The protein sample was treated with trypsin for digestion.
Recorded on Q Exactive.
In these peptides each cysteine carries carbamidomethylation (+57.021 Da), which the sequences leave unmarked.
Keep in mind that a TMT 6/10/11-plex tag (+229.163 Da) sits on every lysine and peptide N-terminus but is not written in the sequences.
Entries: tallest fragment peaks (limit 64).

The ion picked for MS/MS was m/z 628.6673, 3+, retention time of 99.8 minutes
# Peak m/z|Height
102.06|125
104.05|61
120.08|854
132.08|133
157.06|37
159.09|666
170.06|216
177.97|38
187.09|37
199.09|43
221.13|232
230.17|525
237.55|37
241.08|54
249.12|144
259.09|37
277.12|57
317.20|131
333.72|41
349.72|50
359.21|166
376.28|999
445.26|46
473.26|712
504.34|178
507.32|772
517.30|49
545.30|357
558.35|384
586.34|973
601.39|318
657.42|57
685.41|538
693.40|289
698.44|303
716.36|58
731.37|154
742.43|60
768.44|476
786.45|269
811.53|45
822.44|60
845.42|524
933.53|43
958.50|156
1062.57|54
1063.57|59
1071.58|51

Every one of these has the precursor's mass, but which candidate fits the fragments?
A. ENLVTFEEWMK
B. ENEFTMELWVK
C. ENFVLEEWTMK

Candidate A, ENLVTFEEWMK. The counts of b and y ions that match are 11 for A, 3 for B and 4 for C.

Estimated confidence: near certain, 99%
Fragment annotation:
mz,ion
102.06,imm(E)
104.05,imm(M)
120.08,imm(F)
159.09,imm(W)
221.13,int. TF-CO
230.17,tag ion
241.08,int. EE-H2O
249.12,int. TF
259.09,int. EE
277.12,int. FE
359.21,b1
376.28,y1
445.26,a2
473.26,b2
507.32,y2
558.35,a3
586.34,b3
657.42,a4
685.41,b4
693.40,y3
768.44,b5-H2O
786.45,b5
822.44,y4
933.53,b6
1062.57,b7
1063.57,b7 iso1
Likely also present: SPMWNILLPPQK (3+), giving y2 504.34, b3 545.30, y3 601.39, y4 698.44, b4 731.37, y5 811.53, b5 845.42, b6 958.50, b7 1071.58